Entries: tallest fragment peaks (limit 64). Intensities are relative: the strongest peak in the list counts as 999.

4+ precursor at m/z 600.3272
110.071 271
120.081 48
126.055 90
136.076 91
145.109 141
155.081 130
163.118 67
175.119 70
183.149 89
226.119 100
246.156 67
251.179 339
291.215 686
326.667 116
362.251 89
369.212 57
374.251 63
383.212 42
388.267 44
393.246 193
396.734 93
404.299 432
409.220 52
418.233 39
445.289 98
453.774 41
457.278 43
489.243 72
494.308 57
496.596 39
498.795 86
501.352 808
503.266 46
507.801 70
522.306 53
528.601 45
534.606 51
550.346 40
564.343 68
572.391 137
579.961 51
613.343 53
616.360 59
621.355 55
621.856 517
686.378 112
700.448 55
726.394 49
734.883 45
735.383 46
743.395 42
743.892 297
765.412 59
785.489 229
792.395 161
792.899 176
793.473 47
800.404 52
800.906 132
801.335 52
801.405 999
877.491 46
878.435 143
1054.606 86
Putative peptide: [iTRAQ4plex]-RK[iTRAQ4plex]PDQTLDEDDPGAAPLK[iTRAQ4plex] (prob. 99%)
Calculated mass: 2397.2865 Da | Matched intensity: 70% | Cleavages seen: 14 of 17 | Protein match: Basigin (Bsg, P18572) | Residues: 353-370
Identified fragments: 291.22 = y1, 404.30 = y2, 501.35 = y3, 251.18 = y3++, 572.39 = y4, 700.45 = y6, 785.49 = b4, 393.25 = b4++, 457.28 = b5++, 507.80 = b6++, 564.34 = b7++, 621.86 = b8++, 686.38 = b9++, 743.89 = b10++, 801.41 = b11++, 534.61 = b11+++, 878.44 = b13++, 498.80 = b6-H2O++, 613.34 = b8-NH3++, 734.88 = b10-H2O++, 735.38 = b10-NH3++, 792.40 = b11-H2O++, 792.90 = b11-NH3++, 155.08 = internal PG, 226.12 = internal PGA, 145.11 = whole tag

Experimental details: Species sampled: Mus musculus. Sample conditions: material: sperm; itraq mix: Cmtm4 knockout and wild type. Cleavage enzyme: trypsin. The instrument in this experiment was Q Exactive.